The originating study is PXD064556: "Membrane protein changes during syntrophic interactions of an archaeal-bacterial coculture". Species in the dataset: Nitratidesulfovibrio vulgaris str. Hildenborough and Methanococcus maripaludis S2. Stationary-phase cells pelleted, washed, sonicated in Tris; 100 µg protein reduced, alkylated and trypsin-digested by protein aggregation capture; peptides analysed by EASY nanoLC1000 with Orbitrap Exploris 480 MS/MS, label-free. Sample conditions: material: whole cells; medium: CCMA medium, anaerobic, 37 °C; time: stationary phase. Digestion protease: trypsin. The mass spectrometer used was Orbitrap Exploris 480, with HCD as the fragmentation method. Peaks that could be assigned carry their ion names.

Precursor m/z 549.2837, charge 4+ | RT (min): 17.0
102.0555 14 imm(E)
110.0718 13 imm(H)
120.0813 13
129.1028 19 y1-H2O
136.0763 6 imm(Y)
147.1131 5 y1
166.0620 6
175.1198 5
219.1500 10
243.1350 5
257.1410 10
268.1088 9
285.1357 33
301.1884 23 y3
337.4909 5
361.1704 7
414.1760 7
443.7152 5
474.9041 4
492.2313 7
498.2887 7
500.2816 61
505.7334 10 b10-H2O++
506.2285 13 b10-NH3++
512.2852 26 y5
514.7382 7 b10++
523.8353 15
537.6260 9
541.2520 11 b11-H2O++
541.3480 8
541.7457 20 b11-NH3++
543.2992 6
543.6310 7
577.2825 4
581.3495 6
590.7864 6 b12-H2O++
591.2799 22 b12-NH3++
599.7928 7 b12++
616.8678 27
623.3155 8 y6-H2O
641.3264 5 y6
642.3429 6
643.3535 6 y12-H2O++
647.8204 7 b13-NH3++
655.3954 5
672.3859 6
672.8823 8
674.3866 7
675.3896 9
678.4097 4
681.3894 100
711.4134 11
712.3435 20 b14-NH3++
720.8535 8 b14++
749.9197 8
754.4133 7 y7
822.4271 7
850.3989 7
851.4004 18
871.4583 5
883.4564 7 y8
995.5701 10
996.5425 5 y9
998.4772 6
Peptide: QSGGRGQYGHAVIEIEPNPGK - probable, 90%
Mods: none | Formula: C94H148N30O31 | Calculated mass: 2193.0927 Da | Mass error: +5.9 ppm | Matched intensity: 36% | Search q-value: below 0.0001 | Protein: Elongation factor G (fusA, Q72CI3) | Residues: 500-520 | Order not shown by the fragments: Q1-H10, A11-V12, P17-N18, P19-G20